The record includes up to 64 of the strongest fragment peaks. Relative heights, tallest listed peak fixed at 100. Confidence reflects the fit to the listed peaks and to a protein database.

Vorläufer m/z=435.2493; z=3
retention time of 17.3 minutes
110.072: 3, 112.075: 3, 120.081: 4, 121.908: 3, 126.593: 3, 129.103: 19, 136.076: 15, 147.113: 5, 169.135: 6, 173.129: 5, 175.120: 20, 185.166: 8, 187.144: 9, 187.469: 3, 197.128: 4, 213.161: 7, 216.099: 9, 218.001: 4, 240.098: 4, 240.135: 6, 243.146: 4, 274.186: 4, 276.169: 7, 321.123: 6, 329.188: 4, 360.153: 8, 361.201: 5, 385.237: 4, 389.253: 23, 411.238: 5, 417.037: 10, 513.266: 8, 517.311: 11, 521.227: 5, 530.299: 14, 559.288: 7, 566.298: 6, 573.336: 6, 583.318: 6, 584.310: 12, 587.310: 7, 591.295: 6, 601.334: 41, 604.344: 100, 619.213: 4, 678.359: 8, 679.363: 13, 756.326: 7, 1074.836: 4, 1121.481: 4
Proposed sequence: KLSSNAVSQITR
Match confidence: firm, 99%
Molecular formula: C54H98N18O19
Theoretical neutral mass: 1302.7256 Da
Precursor error: +0.4 ppm
Explained intensity: 54%
Source protein: ATP-dependent RNA helicase DDX50 (DDX50, Q9BQ39)
Location: 611-622
Taxon: Homo sapiens
Measured neutral mass: 1302.726 Da
Ion assignments:
| m/z | ion |
|---|---|
| 175.12 | y1+ |
| 276.17 | y2+ |
| 389.25 | y3+ |
| 517.31 | y4+ |
| 604.34 | y5+ |
| 530.30 | b5+ |
| 601.33 | b6+ |
| 513.27 | b5-NH3+ |
| 583.32 | b6-H2O+ |
| 584.31 | b6-NH3+ |
| 573.34 | a6+ |
| 216.10 | int. SQ |
| 360.15 | int. SSNA |

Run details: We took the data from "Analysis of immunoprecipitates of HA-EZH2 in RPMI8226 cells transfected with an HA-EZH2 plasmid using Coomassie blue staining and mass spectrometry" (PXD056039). The sample analysed here came from Homo sapiens. Conditions of this sample: strain: RPMI8226; material: myeloma cell line immunoprecipitate; genotype: transfected with HA-EZH2 plasmid; treatment: anti-HA immunoprecipitation (bait HA-EZH2); extract: anti-HA immunoprecipitate, SDS-PAGE gel band, trypsin digest. The proteins underwent trypsin digestion. Mass spectrometer LTQ Orbitrap, fragmentation HCD.